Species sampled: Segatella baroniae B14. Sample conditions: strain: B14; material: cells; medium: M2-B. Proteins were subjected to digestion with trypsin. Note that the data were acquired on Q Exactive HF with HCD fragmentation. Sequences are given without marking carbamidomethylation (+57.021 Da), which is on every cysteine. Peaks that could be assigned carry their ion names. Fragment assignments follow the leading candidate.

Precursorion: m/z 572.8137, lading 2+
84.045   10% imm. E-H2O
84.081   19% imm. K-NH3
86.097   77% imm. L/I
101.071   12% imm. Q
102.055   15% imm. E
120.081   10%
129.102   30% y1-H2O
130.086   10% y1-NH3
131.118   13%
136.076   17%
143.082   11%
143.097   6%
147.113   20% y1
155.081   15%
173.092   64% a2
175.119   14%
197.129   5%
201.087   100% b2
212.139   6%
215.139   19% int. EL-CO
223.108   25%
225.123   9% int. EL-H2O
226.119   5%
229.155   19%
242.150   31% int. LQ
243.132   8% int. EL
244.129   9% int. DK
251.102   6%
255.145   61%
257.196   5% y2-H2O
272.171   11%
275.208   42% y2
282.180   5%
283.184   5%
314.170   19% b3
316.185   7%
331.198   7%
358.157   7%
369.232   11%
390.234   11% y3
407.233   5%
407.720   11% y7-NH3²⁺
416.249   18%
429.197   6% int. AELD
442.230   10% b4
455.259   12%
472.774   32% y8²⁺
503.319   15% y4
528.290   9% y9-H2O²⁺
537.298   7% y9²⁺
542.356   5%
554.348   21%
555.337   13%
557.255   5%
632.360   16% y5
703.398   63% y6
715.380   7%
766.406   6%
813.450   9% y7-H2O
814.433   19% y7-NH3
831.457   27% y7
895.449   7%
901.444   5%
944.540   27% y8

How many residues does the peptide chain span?
10 residues.

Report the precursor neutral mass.
1143.613 Da, where the mass equals 2 times (m/z − 1.00728).

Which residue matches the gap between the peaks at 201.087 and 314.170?
A difference of 113.083 is observed; it matches leucine or isoleucine (L/I), residue mass 113.084.

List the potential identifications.
AELQAELDKK
Confidence: secure

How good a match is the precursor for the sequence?
Against the calculated m/z of 572.8141, the error is -0.6 ppm.

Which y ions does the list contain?
y1, y2, y3, y4, y5, y6, y7, y8 and y9.

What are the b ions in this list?
b2, b3 and b4.

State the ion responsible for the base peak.
The ion observed at m/z 201.087 is b2. It represents the first 2 residues (AE), charge 1+.